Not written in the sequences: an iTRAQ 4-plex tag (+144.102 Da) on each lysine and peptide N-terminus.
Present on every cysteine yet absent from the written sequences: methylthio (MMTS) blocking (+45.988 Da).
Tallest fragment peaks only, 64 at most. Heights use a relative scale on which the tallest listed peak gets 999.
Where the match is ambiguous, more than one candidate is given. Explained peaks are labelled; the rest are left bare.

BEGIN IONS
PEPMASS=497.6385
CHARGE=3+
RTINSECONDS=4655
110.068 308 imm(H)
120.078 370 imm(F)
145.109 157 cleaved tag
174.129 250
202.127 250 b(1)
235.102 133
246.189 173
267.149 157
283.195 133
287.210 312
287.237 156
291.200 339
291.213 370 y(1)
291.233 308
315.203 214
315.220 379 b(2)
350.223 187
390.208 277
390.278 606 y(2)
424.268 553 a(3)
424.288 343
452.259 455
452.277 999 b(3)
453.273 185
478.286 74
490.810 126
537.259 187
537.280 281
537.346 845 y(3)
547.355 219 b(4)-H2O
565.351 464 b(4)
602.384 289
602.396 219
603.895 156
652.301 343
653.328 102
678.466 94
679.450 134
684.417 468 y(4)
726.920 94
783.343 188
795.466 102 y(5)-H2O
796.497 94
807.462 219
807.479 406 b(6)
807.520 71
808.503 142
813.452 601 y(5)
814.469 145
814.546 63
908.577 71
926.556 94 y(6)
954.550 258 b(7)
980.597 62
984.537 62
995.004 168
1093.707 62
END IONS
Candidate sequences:
1. GLHLLEFFVK (prob. 99%)
Theoretical neutral mass: 1489.8901 Da; Bond coverage: 9 of 9; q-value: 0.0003; Precursor neutral mass: 1489.894 Da

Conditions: The sample comes from Arabidopsis thaliana. The study searched for proteins downstream of the ubiquitin-conjugating enzyme PHO2 in Arabidopsis roots. It used iTRAQ-labelled quantitative membrane proteomics, comparing wild type and the pho2 mutant under two phosphate growth conditions, with SCX-fractionated replicate sets. Sample conditions: material: root; fraction: SCX fraction 48. For digestion, trypsin was used. Measurements were performed with TripleTOF 5600 as the instrument.